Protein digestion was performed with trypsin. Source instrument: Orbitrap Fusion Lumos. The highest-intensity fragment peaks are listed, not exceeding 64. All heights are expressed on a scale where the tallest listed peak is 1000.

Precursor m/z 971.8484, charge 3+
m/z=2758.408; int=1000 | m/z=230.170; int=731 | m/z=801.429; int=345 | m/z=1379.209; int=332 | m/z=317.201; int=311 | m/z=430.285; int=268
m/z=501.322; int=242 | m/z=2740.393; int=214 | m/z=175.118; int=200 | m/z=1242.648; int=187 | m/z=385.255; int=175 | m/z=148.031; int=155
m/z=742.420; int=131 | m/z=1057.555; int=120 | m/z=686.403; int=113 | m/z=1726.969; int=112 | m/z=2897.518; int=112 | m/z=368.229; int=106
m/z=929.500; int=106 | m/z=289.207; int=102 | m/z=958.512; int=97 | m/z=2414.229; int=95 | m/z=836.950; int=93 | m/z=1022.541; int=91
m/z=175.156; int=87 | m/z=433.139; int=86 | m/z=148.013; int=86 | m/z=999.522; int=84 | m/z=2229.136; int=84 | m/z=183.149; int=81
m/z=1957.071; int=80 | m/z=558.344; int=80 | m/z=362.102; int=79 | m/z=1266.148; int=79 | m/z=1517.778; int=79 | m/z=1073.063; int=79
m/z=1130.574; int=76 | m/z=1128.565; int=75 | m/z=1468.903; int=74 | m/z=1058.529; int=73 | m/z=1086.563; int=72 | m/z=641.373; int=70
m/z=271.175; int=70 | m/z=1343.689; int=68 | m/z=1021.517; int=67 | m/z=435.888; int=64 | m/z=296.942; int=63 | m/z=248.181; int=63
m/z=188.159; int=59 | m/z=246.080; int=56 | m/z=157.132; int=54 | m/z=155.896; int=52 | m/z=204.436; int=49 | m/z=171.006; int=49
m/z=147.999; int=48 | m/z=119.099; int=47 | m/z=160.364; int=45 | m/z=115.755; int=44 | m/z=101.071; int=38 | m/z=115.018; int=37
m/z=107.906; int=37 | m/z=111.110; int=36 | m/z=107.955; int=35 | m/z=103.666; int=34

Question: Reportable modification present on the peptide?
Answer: Yes, this peptide carries a TMT 6/10/11-plex tag on the N-terminus and a TMT 6/10/11-plex tag on K11.

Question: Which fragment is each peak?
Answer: [(230.170, "intact tag"), (801.429, "b6"), (317.201, "b1"), (430.285, "b2"), (501.322, "b3"), (175.118, "y1"), (385.255, "y3"), (742.420, "y6"), (686.403, "b5"), (1726.969, "y12"), (368.229, "y3-NH3"), (289.207, "a1"), (836.950, "b11++"), (999.522, "y8"), (558.344, "b4"), (1128.565, "y9"), (1058.529, "b8"), (1086.563, "b15++"), (641.373, "y5"), (271.175, "y2-NH3"), (101.071, "immonium Q")]

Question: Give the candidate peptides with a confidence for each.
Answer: (+229.16)-SLAGQDQEEQK(+229.16)LEQETQQPLR 0.99

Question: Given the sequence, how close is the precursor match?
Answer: The m/z should be 971.8488 in theory, so the error is -0.4 ppm.